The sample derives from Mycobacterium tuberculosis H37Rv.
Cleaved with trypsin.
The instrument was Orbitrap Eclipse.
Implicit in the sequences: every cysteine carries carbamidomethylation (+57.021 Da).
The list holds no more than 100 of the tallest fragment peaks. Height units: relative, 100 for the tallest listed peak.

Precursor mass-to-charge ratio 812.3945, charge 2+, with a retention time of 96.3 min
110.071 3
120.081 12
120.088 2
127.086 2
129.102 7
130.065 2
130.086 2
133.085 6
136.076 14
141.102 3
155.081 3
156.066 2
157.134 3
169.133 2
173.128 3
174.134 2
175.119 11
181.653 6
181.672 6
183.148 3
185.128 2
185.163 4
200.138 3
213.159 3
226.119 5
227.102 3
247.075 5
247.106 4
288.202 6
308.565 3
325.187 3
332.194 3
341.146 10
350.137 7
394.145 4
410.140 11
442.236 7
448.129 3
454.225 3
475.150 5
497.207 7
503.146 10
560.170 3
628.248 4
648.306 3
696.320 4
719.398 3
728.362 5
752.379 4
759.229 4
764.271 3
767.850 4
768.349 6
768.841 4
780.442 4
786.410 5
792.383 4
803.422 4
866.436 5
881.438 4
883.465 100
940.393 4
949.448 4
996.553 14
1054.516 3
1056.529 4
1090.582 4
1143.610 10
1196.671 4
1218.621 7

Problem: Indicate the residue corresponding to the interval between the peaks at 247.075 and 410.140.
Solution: The residue mass of tyrosine (Y) is 163.063, which matches the gap of 163.065.

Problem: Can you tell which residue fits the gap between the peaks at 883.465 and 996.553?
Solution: A gap of 113.088 fits leucine or isoleucine (L/I), residue mass 113.084.

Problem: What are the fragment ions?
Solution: 120.081 imm(F), 136.076 imm(Y), 175.119 y1, 227.102 internal PE, 247.075 b2, 350.137 internal DYA, 410.140 b3, 442.236 y8²⁺, 497.207 internal DYAF, 628.248 b5, 786.410 y7, 866.436 y8-NH3, 883.465 y8, 996.553 y9, 1143.610 y10

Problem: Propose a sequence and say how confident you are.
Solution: MDYAFLPPEINSAR
ID confidence: confident
Alternative assignments: none found

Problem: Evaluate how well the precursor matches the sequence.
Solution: Compared with the calculated m/z (812.3954), the error amounts to -1.1 ppm.

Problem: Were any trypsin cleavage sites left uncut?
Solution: No.

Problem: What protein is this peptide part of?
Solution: Uncharacterized PPE family protein PPE50 (PPE50, Q6MX07), residues 1 to 14.